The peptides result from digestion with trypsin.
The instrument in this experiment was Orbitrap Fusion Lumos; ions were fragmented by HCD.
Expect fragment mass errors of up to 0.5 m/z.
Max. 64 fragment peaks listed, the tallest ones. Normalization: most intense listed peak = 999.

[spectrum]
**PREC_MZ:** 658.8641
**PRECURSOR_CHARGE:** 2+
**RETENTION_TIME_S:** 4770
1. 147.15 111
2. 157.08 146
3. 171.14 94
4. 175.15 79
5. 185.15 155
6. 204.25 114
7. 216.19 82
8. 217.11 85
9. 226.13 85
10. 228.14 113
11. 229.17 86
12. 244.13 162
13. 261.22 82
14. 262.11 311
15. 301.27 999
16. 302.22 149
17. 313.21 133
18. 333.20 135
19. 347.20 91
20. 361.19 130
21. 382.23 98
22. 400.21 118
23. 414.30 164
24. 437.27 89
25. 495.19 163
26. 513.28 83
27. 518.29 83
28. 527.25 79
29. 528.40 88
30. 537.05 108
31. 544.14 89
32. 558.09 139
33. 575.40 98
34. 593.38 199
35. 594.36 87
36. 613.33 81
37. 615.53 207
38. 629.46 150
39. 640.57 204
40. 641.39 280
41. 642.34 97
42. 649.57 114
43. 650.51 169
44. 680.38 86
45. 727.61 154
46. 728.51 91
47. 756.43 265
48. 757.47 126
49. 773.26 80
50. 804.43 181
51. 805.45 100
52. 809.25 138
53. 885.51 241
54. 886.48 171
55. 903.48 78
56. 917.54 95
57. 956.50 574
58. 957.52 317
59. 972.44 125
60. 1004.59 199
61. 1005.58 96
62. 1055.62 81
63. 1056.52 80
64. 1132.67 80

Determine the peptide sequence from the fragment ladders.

Precursor (2+) at m/z 658.8641: neutral mass 1315.714 Da.

For the y series, read from the C-terminus and start from water plus a proton (19.018):
y1 147.15: +128.13 = K/Q
y2 204.25: +57.10 = G
y3 301.27: +97.02 = P
y4 414.30: +113.03 = L/I
y5 527.25: +112.95 = L/I
y6 641.39: +114.14 = N
y7 804.43: +163.04 = Y
y8 917.54: +113.11 = L/I
y9 1004.59: +87.05 = S
y10 1132.67: +128.08 = K/Q
From the last y ion to the whole peptide (MH+): 184.05 = a gap consistent with A + L/I, or P + S

b-ion ladder, read starting at the N-terminus, from a single proton (1.007):
b2 185.15: +184.14 = a gap consistent with A + L/I, or P + S
b3 313.21: +128.06 = K/Q
b4 400.21: +87.00 = S
b5 513.28: +113.07 = L/I
b ion 903.48: +390.20 = a stretch of undetermined residues

Result: <gap 184.14>(K/Q)SLYNLLPG(K/Q), incomplete where a mass is shown. L = Leu or Ile.

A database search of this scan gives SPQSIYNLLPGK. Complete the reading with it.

- SP: calculated 184.085, observed 184.14
The whole peptide comes to 1315.714 Da, against 1315.714 measured.

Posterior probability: 99%
Peak identities: {"147.15": "y1 +K", "204.25": "y2 +G", "301.27": "y3 +P", "414.30": "y4 +L", "527.25": "y5 +L", "641.39": "y6 +N", "804.43": "y7 +Y", "917.54": "y8 +I", "1004.59": "y9 +S", "1132.67": "y10 +Q", "615.53": "y11(2+) +P", "185.15": "b2 +SP", "313.21": "b3 +Q", "400.21": "b4 +S", "513.28": "b5 +I", "903.48": "b8 +YNL", "382.23": "b4-18", "495.19": "b5-18", "773.26": "b7-17", "885.51": "b8-18", "157.08": "a2", "642.34": "y6 M+1", "805.45": "y7 M+1", "1005.58": "y9 M+1"}